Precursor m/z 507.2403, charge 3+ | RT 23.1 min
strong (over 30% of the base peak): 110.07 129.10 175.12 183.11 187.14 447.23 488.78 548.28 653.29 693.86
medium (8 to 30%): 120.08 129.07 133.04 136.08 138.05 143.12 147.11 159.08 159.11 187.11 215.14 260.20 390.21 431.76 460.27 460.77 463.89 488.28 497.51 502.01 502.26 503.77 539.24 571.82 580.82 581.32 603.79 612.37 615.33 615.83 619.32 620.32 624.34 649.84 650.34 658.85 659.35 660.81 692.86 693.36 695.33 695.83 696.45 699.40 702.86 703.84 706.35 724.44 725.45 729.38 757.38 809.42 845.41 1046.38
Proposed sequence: TIC(cam)DSSVSTH(cam)DLK
Reliability: outside chance
Also possible: TIC(cam)DSSVSTHD(cam)LK [outside chance]
Measured neutral mass: 1518.699 Da
Assigned peaks (best match):
110.07  Imm-H
129.10  y1-H2O
133.04  Imm-C(cam)
147.11  y1
187.14  a2
215.14  b2
260.20  y2
653.29  y11²⁺
757.38  y6

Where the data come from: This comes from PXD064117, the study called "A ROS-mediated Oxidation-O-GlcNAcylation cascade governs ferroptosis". In terms of species, the sample is from Homo sapiens. Recorded for this sample: material: immunoprecipitated FOXK2 protein; extract: FOXK2 immunoprecipitation, S-Trap digest. The protease used was trypsin. The spectra come from Orbitrap Fusion Lumos, and fragmentation was by HCD.